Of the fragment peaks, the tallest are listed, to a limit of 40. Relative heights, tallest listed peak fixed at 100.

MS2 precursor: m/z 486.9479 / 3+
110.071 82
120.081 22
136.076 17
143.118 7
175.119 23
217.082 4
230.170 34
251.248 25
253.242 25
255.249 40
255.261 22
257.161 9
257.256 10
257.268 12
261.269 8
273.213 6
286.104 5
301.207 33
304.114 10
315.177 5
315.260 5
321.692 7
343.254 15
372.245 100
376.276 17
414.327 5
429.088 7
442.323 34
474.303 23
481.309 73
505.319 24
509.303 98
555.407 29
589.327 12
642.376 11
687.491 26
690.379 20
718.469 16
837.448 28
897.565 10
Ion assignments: b(2) (372.25) | b(3) (509.30) | immonium H (110.07) | a(3) (481.31) | tag ion (230.17) | b(1) (301.21) | y(7) (837.45) | y(4) (474.30) | y(1) (175.12) | immonium F (120.08) | y(6) (690.38) | y(5) (589.33) | TDS internal (304.11) | y(2)-NH3 (257.16) | a(1) (273.21) | TDS-H2O internal (286.10) | TD internal (217.08)
Rank 1: (tmt)-AAHIFTDSLVR
Probability correct: 99%
Mods: a TMT 6/10/11-plex tag on the N-terminus | Molecular formula: C63[13C]4H108N17[15N]O18 | Monoisotopic mass: 1457.8194 Da | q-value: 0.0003 | Measured neutral mass: 1457.822 Da

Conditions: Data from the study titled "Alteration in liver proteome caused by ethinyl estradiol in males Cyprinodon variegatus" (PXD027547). Sample species: Cyprinodon variegatus. Sample details: run type: fraction series; material: liver; sex: male; TMT mix: 5 ethinyl estradiol 100 ng/L pools and 5 solvent control (DMSO) pools; time: 7 days exposure. The proteins had been digested by trypsin. Data acquired on LTQ Orbitrap Elite.